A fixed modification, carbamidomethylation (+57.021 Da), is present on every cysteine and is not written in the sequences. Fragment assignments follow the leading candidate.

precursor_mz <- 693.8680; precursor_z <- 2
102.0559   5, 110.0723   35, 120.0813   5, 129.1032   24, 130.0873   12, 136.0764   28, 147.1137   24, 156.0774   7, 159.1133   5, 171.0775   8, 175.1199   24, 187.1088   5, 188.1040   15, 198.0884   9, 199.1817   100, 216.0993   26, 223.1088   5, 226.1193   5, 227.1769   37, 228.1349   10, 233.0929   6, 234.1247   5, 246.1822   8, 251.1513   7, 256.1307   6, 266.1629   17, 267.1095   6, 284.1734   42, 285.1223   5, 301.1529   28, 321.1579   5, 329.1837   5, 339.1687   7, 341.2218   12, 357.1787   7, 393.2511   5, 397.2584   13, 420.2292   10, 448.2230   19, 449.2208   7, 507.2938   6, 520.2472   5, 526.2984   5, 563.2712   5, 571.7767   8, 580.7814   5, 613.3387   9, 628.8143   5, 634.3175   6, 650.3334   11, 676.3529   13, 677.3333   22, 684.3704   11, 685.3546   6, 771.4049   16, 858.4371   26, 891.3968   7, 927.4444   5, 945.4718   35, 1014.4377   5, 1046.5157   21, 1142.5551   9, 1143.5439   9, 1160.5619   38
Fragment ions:
147.1137  y1 +K
284.1734  y2 +H
397.2584  y3 +I
526.2984  y4 +E
613.3387  y5 +S
684.3704  y6 +A
771.4049  y7 +S
858.4371  y8 +S
945.4718  y9 +S
1046.5157  y10 +T
1160.5619  y11 +N
580.7814  y11^2
227.1769  b2 +LI
341.2218  b3 +N
129.1032  y1-18
130.0873  y1-17
266.1629  y2-18
1142.5551  y11-18
1143.5439  y11-17
571.7767  y11-18^2
628.8143  y12-17^2
199.1817  a2
685.3546  p-17^2
188.1040  int. NT-28
198.0884  int. NT-18
216.0993  int. NT
228.1349  int. IN
251.1513  int. IH
329.1837  int. INT
102.0559  immonium E
110.0723  immonium H
Suggested sequence: LINTSSSASEIHK (firm, 99%)
Mods: none; Mass error: +4.6 ppm; Share of listed intensity explained: 66%; Backbone bonds with an ion: 11 of 12; Species: Candida albicans; Residues whose order the peaks leave open: none

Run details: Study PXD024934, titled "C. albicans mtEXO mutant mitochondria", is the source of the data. The material is from Candida albicans. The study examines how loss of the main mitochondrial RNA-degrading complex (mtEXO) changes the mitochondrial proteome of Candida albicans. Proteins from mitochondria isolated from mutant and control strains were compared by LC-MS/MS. Experimental condition: material: isolated mitochondria; extract: FASP trypsin digest. Cleaved with trypsin. The instrument was LTQ Orbitrap Elite, and the fragmentation method was HCD.